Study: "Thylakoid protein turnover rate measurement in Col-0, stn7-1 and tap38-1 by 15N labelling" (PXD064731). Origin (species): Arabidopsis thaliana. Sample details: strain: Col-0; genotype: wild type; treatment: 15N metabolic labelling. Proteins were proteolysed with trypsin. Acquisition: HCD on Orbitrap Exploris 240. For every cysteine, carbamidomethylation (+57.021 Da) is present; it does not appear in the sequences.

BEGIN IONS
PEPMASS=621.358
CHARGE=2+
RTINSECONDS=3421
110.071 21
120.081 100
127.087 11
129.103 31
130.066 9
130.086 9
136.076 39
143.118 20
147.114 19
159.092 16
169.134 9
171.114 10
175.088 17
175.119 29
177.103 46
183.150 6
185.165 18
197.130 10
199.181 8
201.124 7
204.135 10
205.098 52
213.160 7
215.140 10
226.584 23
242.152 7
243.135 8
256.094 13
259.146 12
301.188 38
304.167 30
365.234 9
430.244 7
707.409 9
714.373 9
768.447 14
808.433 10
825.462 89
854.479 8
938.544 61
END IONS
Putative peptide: GFVLGND[-18.0106]GVLLR, probability 35%
Precursor neutral mass: 1240.701 Da
Interpreted peaks:
imm(F)	120.081
y8+	825.462
y9+	938.544
b2+	205.098
a2+	177.103
b3+	304.167
y1+	175.119
internal-LG-CO	143.118
internal-VL-CO	185.165
internal-LG	171.114
y8-NH3+	808.433
internal-VL	213.160